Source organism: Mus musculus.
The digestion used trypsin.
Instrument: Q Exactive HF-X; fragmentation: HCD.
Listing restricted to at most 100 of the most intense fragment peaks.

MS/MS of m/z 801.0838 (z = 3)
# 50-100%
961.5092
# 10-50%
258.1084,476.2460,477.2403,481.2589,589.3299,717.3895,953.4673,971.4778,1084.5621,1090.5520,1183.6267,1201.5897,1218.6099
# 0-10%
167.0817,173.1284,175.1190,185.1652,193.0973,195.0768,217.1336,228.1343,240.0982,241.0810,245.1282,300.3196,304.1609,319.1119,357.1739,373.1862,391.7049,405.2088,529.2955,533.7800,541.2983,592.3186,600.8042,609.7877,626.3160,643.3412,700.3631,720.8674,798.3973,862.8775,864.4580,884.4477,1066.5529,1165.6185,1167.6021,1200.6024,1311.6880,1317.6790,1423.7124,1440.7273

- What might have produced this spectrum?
  KSLAENPSGSLVQEPFQLATER, near certain, 99%

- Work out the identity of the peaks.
  y1 = 175.1190; internal PF-CO = 217.1336; internal VQ = 228.1343; internal QE-H2O = 240.0982; internal PF = 245.1282; internal QE = 258.1084; y2 = 304.1609; internal VQE = 357.1739; internal PFQ = 373.1862; y3 = 405.2088; y4 = 476.2460; b10-H2O++ = 477.2403; y8++ = 481.2589; b5 = 529.2955; b11-H2O++ = 533.7800; internal PSGSLV = 541.2983; y5 = 589.3299; b12++ = 592.3186; y10-H2O++ = 600.8042; b6-NH3 = 626.3160; b6 = 643.3412; y6-NH3 = 700.3631; y6 = 717.3895; b14++ = 720.8674; y7 = 864.4580; b9 = 884.4477; b10-H2O = 953.4673; y8 = 961.5092; b10 = 971.4778; b11-H2O = 1066.5529; b11 = 1084.5621; y9 = 1090.5520; b12-H2O = 1165.6185; b12 = 1183.6267; y10-H2O = 1200.6024; y10-NH3 = 1201.5897; y10 = 1218.6099; b13 = 1311.6880; y11 = 1317.6790; b14-NH3 = 1423.7124; b14 = 1440.7273

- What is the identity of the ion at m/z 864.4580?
  mz=864.4580; ion=y7; description=the last 7 residues (FQLATER), charge 1+

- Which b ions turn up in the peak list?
  b5, b6, b9, b10, b11, b12, b13 and b14.

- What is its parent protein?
  Targeting protein for Xklp2 (Tpx2, A2APB8), residues 644 to 665.